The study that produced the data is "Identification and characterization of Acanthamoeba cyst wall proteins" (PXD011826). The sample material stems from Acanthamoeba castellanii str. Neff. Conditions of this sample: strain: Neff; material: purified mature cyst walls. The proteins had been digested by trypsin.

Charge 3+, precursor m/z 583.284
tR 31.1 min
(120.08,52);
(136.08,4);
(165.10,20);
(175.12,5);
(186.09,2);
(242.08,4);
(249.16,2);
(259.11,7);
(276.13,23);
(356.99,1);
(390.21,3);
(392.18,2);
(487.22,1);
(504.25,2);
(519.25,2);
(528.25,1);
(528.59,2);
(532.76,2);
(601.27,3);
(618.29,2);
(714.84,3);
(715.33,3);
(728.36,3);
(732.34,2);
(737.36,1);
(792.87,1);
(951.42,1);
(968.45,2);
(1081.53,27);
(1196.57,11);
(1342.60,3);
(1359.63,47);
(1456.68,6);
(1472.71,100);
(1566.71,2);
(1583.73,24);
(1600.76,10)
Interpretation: no peptide assigned